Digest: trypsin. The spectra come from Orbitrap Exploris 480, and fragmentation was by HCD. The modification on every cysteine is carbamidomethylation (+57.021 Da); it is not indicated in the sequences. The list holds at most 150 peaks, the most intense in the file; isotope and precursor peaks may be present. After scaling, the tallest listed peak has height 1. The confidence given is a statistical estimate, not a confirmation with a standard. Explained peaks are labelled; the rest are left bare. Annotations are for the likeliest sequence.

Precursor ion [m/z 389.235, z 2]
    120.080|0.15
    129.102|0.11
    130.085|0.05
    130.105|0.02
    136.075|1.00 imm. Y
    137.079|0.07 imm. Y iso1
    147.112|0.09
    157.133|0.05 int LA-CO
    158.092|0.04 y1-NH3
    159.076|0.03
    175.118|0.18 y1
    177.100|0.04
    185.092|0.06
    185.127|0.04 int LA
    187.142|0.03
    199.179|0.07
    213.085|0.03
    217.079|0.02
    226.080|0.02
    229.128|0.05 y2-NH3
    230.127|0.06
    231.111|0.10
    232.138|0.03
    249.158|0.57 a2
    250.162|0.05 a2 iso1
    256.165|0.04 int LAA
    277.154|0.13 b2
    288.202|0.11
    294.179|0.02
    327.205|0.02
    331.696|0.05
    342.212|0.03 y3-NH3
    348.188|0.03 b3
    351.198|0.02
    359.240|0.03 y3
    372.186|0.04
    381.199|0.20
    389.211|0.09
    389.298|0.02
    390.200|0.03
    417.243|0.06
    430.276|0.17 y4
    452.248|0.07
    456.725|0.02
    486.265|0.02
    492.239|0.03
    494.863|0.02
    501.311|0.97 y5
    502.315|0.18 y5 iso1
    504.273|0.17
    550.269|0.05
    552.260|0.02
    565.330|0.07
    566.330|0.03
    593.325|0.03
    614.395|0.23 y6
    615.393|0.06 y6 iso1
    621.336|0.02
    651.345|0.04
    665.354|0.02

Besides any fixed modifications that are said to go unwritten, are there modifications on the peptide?
Nope.

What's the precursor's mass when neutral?
776.455 Da, found by subtracting 1.00728 from the m/z and multiplying the difference by 2.

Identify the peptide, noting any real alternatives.
- YLAALAR, probable

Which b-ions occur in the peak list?
b2 and b3.

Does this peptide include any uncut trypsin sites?
No missed sites.